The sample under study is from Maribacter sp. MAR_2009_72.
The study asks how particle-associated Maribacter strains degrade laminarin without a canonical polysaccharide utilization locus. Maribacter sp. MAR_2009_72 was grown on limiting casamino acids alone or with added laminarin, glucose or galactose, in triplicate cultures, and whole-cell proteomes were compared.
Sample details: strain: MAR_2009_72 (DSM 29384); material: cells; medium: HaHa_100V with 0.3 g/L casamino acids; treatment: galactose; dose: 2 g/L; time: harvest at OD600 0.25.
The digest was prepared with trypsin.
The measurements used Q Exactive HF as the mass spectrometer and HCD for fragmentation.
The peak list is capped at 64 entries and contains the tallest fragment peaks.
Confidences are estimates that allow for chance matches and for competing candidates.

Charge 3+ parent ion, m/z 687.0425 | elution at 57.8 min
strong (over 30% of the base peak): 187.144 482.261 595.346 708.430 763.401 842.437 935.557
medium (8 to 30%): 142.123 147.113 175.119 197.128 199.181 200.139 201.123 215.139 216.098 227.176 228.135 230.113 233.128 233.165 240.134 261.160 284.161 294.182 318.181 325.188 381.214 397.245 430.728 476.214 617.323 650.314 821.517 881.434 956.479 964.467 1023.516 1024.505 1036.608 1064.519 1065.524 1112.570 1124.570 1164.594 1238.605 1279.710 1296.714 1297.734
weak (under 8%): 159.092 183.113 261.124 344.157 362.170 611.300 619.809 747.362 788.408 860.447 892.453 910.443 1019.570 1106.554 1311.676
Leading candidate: ITQKYEPYTNILITSFK (99%)
Modified residues: none
Elemental formula: C97H151N21O28
Theoretical neutral mass: 2058.1037 Da
Precursor error: +0.9 ppm
Matched intensity: 70%
Bonds covered: 12 of 16
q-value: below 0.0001
Neutral mass: 2058.106 Da
Order not shown by the fragments: I1-T2, Q3-E6
Ion assignments: y1 (147.113), y2 (294.182), y3 (381.214), y4 (482.261), y5 (595.346), y6 (708.430), y7 (821.517), y8 (935.557), y9 (1036.608), y11 (1296.714), b2 (215.139), b6 (763.401), b7 (860.447), b7++ (430.728), b8 (1023.516), b9 (1124.570), b10 (1238.605), b10++ (619.809), y9-NH3 (1019.570), b2-H2O (197.128), b3-H2O (325.188), b5-NH3 (617.323), b7-H2O (842.437), b9-H2O (1106.554), b10-NH3++ (611.300), a2 (187.144), IL-CO internal (199.181), NI-CO internal (200.139), TN internal (216.098), IL internal (227.176), NI internal (228.135), TQ internal (230.113), PY-CO internal (233.128), PY internal (261.124), PYT internal (362.170), PYTN internal (476.214)